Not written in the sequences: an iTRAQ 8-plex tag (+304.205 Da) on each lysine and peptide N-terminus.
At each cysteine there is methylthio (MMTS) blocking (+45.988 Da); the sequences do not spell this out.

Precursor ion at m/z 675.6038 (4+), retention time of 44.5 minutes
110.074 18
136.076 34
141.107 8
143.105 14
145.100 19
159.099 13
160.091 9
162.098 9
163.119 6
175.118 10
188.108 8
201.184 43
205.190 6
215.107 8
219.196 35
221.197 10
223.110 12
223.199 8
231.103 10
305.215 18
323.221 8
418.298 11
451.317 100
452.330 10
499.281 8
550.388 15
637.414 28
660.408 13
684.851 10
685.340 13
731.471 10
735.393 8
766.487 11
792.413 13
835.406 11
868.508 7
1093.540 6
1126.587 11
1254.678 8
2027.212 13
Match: LLEAHEEQNVDSYTESVK (0.99)
Chemical formula: C103[13C]14H187N29[15N]2O41 | Precursor error: -1.9 ppm | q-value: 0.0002 | Protein match: Alpha-soluble NSF attachment protein (NAPA, P54920) | Measured neutral mass: 2698.386 Da | Residues the ladder does not order: L2-E3, V10-S12, Y13-E15
Annotated peaks:
  110.074 imm H
  136.076 imm Y
  418.298 b1+
  451.317 y1+
  499.281 b6++
  550.388 y2+
  637.414 y3+
  660.408 b3+
  684.851 b9++
  731.471 b4+
  835.406 b12++
  868.508 b5+
  1126.587 b7+
  1254.678 b8+

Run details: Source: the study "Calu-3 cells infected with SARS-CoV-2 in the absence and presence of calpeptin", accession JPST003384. Source species: Homo sapiens. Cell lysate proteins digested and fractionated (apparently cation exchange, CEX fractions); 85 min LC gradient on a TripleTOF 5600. Sample details: strain: Calu-3; material: cells. The sample was digested using trypsin. The data come from TripleTOF 5600.